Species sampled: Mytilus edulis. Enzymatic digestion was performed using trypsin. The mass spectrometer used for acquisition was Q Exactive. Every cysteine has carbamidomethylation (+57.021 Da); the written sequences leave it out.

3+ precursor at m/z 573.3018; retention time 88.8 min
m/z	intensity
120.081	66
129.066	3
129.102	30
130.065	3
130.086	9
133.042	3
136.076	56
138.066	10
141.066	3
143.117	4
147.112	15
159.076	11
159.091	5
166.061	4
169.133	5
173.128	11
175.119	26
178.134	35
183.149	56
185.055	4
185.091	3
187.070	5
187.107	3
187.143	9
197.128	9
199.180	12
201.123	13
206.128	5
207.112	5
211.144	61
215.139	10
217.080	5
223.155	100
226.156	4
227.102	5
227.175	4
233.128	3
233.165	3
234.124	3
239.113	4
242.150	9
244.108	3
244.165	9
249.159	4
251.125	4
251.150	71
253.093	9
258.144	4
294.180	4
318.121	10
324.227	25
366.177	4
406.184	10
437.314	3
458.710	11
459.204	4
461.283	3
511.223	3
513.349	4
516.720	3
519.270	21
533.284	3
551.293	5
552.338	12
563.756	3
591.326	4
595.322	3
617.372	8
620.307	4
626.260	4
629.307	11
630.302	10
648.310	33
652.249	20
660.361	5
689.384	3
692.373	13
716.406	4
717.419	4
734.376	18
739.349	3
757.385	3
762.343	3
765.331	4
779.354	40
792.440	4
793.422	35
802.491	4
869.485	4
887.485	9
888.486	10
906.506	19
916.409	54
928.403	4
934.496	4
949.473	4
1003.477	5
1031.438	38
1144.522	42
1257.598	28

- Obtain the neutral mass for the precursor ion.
  1716.884 Da, calculated as (m/z − 1.00728) × 3.

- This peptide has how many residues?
  Number of residues: 14.

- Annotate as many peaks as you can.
  y_1 +R	175.119
y_3 +AC	406.184
y_4 +I	519.270
y_5 +E	648.310
y_6 +M	779.354
y_7 +H	916.409
y_7²⁺	458.710
y_8 +D	1031.438
y_9 +L	1144.522
y_10 +I	1257.598
y_10²⁺	629.307
y_12²⁺ +PI	734.376
b_2 +HL	251.150
b_4 +PI	461.283
b_7 +ILD	802.491
b_12²⁺	692.373
y_2-NH3	318.121
y_5-H2O	630.302
y_9-H2O²⁺	563.756
y_10-H2O²⁺	620.307
a_2	223.155
int LP-CO	183.149
int II-CO	199.180
int LP	211.144
int II	227.175
int DH	253.093
int LPI	324.227
int LDH	366.177
int LPII	437.314
int PIILD	552.338
imm. C(cam)	133.042

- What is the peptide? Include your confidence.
  1. HLPIILDHMEIACR (firm, 99%)